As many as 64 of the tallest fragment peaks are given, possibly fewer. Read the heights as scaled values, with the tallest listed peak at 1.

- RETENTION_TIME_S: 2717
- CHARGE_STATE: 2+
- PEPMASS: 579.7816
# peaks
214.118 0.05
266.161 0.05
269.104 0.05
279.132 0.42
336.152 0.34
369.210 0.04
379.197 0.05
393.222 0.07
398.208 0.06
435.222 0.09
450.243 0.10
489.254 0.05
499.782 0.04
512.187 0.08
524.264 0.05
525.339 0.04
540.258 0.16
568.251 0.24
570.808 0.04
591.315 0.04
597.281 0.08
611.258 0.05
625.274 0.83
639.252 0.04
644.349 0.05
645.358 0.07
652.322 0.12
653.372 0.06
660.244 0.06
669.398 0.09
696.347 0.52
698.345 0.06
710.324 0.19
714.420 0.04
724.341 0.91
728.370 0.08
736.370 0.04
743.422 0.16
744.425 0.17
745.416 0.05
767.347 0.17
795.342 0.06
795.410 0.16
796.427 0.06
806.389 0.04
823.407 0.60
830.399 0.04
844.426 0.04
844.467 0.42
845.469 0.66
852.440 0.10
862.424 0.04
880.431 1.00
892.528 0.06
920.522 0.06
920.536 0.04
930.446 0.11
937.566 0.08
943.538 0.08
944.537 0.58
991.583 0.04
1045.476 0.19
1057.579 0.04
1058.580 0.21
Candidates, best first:
#1 IDAMHGVVGPY, probability 99%
Molecular formula: C52H79N13O15S
Monoisotopic mass: 1157.5539 Da
Explained intensity: 57%
Bonds covered: 9 of 10
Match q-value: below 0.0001
From protein: Phosphoglucomutase-1 (PGM1, P36871)
Residues: 222-232
Organism: Homo sapiens
Measured neutral mass: 1157.549 Da
Order taken from the database: A3-M4
Matched peaks: 880.431 (b9), 724.341 (b7), 625.274 (b6), 823.407 (b8), 696.347 (a7), 279.132 (y2), 336.152 (y3), 568.251 (b5), 1045.476 (y10), 795.410 (a8), 540.258 (a5), 930.446 (y9), 852.440 (a9), 435.222 (y4), 728.370 (y7), 597.281 (a6), 393.222 (int HGVV), 489.254 (b10++), 269.104 (int MH), 862.424 (b9-H2O), 591.315 (y6)

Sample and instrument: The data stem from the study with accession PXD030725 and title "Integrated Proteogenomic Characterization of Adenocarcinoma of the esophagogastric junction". The sample was obtained from Homo sapiens. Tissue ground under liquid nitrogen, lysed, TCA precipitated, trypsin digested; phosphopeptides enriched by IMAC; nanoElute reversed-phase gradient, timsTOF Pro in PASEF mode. Recorded for this sample: material: esophagogastric junction tissue. Protease: trypsin.